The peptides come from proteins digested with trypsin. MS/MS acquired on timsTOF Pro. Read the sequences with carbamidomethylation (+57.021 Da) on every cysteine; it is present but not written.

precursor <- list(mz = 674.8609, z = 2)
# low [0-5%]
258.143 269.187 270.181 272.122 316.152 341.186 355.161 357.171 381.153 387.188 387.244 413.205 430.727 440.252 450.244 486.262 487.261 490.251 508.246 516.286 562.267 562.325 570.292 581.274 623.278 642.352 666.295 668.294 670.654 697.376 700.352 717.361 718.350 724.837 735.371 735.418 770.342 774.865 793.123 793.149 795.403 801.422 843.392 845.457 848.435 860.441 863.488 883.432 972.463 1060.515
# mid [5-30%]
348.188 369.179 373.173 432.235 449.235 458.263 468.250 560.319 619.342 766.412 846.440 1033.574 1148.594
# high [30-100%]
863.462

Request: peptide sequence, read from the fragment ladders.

A precursor at m/z 674.8609 with charge 2+ means a neutral mass of 1347.707 Da.

The y series goes from the C-terminus, and its starting value is water plus a proton (19.018):
y? 348.188: +329.170 = a gap, not read here
y? 449.235: +101.047 = T
y? 562.325: +113.090 = L/I
y? 619.342: +57.017 = G
y? 766.412: +147.070 = F
y? 863.462: +97.050 = P
y? 1033.574: +170.112 = a gap (could be A + V, or G + L/I, in either order)
y? 1148.594: +115.020 = D
The gap from the last y ion to the whole peptide (MH+) is 200.12, which corresponds to a gap (could be L/I + S, or T + V, in either order)

From the N-terminus, the b series, with one proton (1.007) as its origin:
b? 316.152: +315.145 = a gap, not read here
b? 373.173: +57.021 = G
b? 486.262: +113.089 = L/I

From these steps alone: [200.12 Da]DGLPFGLT[329.170 Da]. I and L are not distinguished.

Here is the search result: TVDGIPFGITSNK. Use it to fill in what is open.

The gap of 200.12 is TV, calculated 200.116.
The gap of 329.170 is SNK, calculated 329.170.
The whole peptide comes to 1347.703 Da, against 1347.707 measured.

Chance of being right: 0.99
Peaks accounted for:
m/z 348.188: y_3
m/z 449.235: y_4
m/z 562.325: y_5
m/z 619.342: y_6
m/z 766.412: y_7
m/z 863.462: y_8
m/z 432.235: y_8++
m/z 1033.574: y_10
m/z 1148.594: y_11
m/z 316.152: b_3
m/z 373.173: b_4
m/z 486.262: b_5
m/z 845.457: y_8-H2O
m/z 846.440: y_8-NH3
m/z 355.161: b_4-H2O
m/z 468.250: b_5-H2O
m/z 458.263: a_5
m/z 516.286: int(PFGIT)